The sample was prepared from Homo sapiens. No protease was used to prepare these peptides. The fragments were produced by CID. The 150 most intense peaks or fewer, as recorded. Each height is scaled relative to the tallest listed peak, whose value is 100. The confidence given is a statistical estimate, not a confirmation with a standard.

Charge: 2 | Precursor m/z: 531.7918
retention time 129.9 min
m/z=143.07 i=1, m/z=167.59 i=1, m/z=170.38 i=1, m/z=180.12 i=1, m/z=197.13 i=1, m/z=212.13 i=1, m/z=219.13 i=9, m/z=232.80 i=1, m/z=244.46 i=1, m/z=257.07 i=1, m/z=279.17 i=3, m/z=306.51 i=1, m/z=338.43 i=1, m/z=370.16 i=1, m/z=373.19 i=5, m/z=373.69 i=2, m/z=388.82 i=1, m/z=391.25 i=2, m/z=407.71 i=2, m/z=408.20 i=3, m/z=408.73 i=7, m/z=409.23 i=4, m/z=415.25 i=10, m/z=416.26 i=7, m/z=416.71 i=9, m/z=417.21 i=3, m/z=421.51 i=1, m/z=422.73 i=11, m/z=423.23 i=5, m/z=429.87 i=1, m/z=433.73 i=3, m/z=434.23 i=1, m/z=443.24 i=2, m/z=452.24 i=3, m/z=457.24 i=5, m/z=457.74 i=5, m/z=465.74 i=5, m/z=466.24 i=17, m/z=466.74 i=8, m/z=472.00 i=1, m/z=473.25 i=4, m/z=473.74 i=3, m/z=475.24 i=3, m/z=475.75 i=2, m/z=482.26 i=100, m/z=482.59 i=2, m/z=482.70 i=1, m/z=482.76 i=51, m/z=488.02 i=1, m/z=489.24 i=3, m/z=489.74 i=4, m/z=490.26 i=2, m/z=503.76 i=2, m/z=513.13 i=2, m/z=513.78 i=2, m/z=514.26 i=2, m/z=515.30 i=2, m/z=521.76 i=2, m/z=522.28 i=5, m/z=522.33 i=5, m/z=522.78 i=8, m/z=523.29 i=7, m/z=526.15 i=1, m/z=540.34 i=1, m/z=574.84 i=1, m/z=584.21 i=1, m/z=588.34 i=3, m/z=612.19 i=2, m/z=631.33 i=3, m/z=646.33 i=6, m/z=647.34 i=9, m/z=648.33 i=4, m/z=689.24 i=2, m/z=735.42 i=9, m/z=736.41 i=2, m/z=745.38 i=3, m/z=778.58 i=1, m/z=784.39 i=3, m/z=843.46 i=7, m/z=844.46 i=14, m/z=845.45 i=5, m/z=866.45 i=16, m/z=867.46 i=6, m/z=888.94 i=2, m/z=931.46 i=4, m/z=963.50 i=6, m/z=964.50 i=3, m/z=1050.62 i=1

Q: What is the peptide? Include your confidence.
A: VPMFRNVSL
ID confidence: near certain, 99%

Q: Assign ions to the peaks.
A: y2 (219.13); y5 (588.34); y6 (735.42); y7 (866.45); y7 2+ (433.73); y8 (963.50); y8 2+ (482.26); b2 (197.13); b4 (475.24); b5 (631.33); b6 (745.38); b6 2+ (373.19); b7 (844.46); b7 2+ (422.73); b8 (931.46); b8 2+ (466.24); y8-H2O 2+ (473.25); b8-H2O 2+ (457.24); parent-H2O 2+ (522.78); b6 2+ M+1 (373.69); b7 2+ M+1 (423.23); y7 2+ M+1 (434.23); b8-H2O 2+ M+1 (457.74); b8 2+ M+1 (466.74); y8-H2O 2+ M+1 (473.74); y8 2+ M+1 (482.76); parent-H2O 2+ M+1 (523.29); y7 M+1 (867.46); y8 M+1 (964.50)

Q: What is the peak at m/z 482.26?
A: m/z 482.26: y8 2+, the last 8 residues (PMFRNVSL), charge 2+.

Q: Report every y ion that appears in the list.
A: y2, y5, y6, y7 and y8.

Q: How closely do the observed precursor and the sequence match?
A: Theoretical m/z 531.7919; mass error -0.1 ppm.